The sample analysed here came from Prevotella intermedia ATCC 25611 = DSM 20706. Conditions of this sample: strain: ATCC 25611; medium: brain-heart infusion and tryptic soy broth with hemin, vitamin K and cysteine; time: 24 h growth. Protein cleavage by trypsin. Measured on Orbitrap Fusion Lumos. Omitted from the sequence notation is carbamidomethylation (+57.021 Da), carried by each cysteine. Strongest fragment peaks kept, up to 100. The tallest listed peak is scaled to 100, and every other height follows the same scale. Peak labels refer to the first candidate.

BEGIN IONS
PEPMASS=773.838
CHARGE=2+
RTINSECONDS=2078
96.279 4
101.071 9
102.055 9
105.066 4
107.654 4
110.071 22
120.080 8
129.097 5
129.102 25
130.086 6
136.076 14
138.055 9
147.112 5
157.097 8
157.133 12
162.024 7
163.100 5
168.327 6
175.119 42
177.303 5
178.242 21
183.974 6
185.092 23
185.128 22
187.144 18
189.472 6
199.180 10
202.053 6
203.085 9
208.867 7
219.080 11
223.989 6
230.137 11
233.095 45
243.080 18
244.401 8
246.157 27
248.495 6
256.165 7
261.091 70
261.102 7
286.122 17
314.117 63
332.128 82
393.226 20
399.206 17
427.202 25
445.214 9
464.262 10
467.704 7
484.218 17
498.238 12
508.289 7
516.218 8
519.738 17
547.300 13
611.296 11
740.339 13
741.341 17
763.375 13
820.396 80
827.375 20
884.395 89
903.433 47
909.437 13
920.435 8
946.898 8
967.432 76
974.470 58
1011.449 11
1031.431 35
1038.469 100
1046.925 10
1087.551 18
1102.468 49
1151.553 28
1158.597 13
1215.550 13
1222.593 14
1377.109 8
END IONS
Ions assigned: a1+ (102.055) | Imm-F (120.080) | internal AL-CO (157.133) | y1+ (175.119) | internal AL (185.128) | internal MA (203.085) | internal AM(+15.99) (219.080) | a2+ (233.095) | b2-H2O+ (243.080) | y2+ (246.157) | internal ALA (256.165) | b2+ (261.091) | b3-H2O+ (314.117) | b3+ (332.128) | y3+ (393.226) | b4-H2O+ (427.202) | b4+ (445.214) | y4+ (464.262) | y9-CH4SO++ (484.218) | b5-H2O+ (498.238) | y9++ (516.218) | y5-CH4SO+ (547.300) | y5+ (611.296) | y6+ (740.339) | y7-CH4SO+ (763.375) | y8-CH4SO+ (820.396) | y7+ (827.375) | y8+ (884.395) | y9-CH4SO+ (967.432) | y9+ (1031.431) | y10-CH4SO+ (1038.469) | y10+ (1102.468) | y11-CH4SO+ (1151.553) | y11+ (1215.550) | y12-CH4SO+ (1222.593)
ID: EMALAM(+15.99)GSEM(+15.99)AFAR
Reliability: 99%
Molecular formula: C63H103N17O22S3; Calculated mass: 1545.6626 Da; Share of listed intensity explained: 66%; Bonds covered: 12 of 13; Observed mass: 1545.661 Da; Residues whose order the peaks leave open: E1-M2